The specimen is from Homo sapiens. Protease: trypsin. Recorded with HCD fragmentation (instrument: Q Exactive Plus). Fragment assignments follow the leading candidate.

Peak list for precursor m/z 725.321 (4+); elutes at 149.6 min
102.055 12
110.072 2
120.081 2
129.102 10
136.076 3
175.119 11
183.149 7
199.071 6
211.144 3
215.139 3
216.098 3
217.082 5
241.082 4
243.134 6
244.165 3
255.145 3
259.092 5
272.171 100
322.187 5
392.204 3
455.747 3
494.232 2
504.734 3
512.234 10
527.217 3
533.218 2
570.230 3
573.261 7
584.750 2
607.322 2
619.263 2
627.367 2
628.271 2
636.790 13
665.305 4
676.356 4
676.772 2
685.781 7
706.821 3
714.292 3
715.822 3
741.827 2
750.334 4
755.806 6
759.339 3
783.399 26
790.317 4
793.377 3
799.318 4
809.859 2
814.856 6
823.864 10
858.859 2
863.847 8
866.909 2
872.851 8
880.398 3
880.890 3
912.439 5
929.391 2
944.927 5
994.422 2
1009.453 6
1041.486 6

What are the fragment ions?
mz,ion
175.119,y1
272.171,y2
573.261,y5
783.399,y7
392.204,y7++
912.439,y8
1041.486,y9
627.367,b6
504.734,b9++
584.750,b10++
628.271,b11++
685.781,b12++
714.292,b13++
872.851,b16++
929.391,b17++
255.145,y2-NH3
512.234,y9-H2O++
994.422,y18-H2O++
455.747,b9-H3PO4++
619.263,b11-H2O++
636.790,b12-H3PO4++
676.772,b12-H2O++
665.305,b13-H3PO4++
715.822,b14-H3PO4++
755.806,b14-H2O++
759.339,b15-H3PO4++
799.318,b15-H2O++
823.864,b16-H3PO4++
863.847,b16-H2O++
880.398,b17-H3PO4++
944.927,b18-H3PO4++
1009.453,b19-H3PO4++
183.149,internal PL-CO
199.071,internal SE-H2O
211.144,internal PL
215.139,internal EL-CO
217.082,internal SE
241.082,internal EE-H2O
243.134,internal EL
259.092,internal EE
102.055,imm E

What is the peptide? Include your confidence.
RLGRGSVS[Phospho]DC[Carbamidomethyl]SDGTSELEEPLGEDPR
Estimated confidence: 0.85
Close rivals: RLGRGS[Phospho]VSDC[Carbamidomethyl]SDGTSELEEPLGEDPR, probability 0.15
The fragments leave the site open.

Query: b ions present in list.
b6, b9, b10, b11, b12, b13, b16 and b17.